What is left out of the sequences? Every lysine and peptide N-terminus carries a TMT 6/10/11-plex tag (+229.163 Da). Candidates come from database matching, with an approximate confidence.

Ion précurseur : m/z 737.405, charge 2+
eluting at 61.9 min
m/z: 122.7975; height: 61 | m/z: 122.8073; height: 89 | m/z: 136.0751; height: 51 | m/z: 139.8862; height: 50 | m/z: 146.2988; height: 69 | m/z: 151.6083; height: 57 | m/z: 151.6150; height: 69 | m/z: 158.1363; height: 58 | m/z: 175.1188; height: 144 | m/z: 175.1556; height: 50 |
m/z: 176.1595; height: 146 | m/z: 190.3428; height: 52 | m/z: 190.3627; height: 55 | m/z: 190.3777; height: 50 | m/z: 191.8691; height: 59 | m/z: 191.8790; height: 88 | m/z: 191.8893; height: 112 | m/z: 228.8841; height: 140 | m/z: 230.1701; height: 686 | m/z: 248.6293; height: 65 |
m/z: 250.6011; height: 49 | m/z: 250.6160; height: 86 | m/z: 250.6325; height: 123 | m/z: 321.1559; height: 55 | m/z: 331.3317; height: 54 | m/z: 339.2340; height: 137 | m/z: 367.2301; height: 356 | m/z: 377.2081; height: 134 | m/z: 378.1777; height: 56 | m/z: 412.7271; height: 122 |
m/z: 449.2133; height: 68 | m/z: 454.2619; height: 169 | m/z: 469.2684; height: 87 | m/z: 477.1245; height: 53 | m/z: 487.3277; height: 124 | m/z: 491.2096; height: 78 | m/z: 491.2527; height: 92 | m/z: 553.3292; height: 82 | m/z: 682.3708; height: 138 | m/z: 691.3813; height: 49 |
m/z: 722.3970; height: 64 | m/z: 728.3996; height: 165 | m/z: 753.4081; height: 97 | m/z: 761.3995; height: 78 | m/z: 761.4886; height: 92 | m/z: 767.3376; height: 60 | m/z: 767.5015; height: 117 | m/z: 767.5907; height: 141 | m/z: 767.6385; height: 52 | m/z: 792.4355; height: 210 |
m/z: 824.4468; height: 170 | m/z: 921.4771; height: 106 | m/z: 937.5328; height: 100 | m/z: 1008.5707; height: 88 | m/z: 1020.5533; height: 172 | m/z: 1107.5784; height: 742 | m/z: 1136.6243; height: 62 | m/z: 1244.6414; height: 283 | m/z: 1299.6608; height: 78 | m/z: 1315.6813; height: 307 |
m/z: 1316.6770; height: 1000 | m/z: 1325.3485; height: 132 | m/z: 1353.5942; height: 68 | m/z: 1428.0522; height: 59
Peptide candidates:
- HSVEAALAAGYR (confidence 0.99)
Monoisotopic mass: 1472.7939 Da
Explained intensity: 47%
Stretches of unproven order: A9-G10
Annotation:
mz,ion
136.0751,imm Y
175.1188,y1
230.1701,whole tag
321.1559,y2-NH3
339.2340,a1
367.2301,b1
378.1777,y3-NH3
412.7271,b6²⁺
449.2133,y4-NH3
454.2619,b2
469.2684,b7²⁺
553.3292,b3
682.3708,b4
728.3996,precursor-H2O²⁺
753.4081,b5
792.4355,y8
824.4468,b6
921.4771,y9
937.5328,b7
1008.5707,b8
1020.5533,y10
1107.5784,y11
1136.6243,b10

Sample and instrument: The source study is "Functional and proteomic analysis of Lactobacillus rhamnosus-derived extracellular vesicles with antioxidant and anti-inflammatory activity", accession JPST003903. Sampled organism(s): Lacticaseibacillus rhamnosus. Experimental condition: strain: BS-Pro-8 (KCTC 15876BP); material: bacterial vesicles (extracellular vesicles and cell-derived vesicles, pooled); method: TMT 6-plex, nano-LC C18, Orbitrap Exploris 480; tmt channels: extracellular vesicles and cell-derived vesicles. Protein digestion was performed with trypsin. The experiment used HCD for fragmentation.